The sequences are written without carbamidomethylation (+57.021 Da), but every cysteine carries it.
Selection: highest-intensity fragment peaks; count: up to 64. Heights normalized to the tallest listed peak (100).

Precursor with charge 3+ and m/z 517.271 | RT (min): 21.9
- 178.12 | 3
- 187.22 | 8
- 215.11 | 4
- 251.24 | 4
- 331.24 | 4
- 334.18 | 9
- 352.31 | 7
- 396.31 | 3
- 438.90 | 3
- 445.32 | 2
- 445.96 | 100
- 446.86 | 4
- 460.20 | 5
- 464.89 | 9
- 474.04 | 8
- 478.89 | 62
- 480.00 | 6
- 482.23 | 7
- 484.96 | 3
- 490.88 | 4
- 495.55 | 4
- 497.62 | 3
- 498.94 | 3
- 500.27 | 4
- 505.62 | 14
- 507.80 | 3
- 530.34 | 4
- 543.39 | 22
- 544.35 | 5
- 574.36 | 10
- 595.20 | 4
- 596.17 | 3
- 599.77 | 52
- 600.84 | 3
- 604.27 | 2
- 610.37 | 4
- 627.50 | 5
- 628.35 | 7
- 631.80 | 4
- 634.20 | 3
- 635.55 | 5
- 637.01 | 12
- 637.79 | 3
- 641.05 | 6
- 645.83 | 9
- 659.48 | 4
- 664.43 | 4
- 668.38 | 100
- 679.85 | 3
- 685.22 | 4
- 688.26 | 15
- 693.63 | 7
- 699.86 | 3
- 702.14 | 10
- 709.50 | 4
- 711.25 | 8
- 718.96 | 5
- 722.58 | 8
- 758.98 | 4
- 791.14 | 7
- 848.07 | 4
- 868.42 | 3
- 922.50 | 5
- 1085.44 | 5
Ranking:
* DVHLYYGKNEALK: near certain, 99%
Modifications: none; Chemical formula: C71H108N18O21; Intensity explained: 67%
Interpreted peaks: 215.11 b2 | 331.24 y3 | 334.18 b3-H2O | 396.31 b6++ | 445.96 y11+++ | 460.20 y4 | 464.89 b4 | 478.89 y12+++ | 543.39 y9++ | 574.36 y5 | 599.77 y10++ | 628.35 b5 | 637.01 b11-H2O++ | 645.83 b11++ | 668.38 y11++ | 702.14 y6 or b12++ | 791.14 b6 | 922.50 y8 | 1085.44 y9

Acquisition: The sample under study is from Trichococcus patagoniensis. Recorded for this sample: strain: DSM 18806T; material: cells; treatment: growth at 30 °C; extract: French press lysate, in-gel tryptic digest; fraction: gel slice c. Protease used: trypsin. For these measurements the instrument was LTQ Orbitrap and fragmentation was done by CID. Low-resolution MS/MS; allow 0.5 m/z on fragment masses.